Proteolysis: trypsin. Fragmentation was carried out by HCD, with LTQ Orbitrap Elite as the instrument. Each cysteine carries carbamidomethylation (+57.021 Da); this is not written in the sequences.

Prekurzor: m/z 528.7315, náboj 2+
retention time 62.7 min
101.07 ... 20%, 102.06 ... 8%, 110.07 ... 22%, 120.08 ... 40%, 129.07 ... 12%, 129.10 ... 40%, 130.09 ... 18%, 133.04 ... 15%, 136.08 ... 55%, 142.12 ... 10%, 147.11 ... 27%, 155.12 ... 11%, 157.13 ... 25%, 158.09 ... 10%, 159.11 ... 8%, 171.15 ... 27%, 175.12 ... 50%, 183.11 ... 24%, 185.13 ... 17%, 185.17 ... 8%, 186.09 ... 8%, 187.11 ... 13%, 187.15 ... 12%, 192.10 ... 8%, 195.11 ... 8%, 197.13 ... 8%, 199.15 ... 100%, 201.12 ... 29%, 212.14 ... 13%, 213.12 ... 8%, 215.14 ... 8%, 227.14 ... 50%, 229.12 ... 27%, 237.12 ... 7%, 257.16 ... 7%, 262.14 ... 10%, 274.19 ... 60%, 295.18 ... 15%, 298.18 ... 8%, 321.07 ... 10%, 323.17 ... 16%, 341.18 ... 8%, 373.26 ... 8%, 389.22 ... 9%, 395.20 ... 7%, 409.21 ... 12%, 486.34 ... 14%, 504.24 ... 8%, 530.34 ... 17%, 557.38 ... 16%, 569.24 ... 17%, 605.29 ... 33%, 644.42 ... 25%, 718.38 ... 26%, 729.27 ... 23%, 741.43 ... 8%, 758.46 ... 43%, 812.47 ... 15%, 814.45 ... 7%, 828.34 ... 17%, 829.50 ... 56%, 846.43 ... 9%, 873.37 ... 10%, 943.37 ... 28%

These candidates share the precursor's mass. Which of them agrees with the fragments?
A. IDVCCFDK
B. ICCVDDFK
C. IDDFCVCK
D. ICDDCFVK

Option A. Count of matched b and y ions: 8 for A, 3 for B, 4 for C and 2 for D.

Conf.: 0.99
What each peak is:
120.08 → Imm-F
129.10 → y1-H2O
130.09 → y1-NH3
133.04 → Imm-C(cam)
147.11 → y1
201.12 → a2
229.12 → b2
262.14 → y2
409.21 → y3
569.24 → y4
729.27 → y5
828.34 → y6
943.37 → y7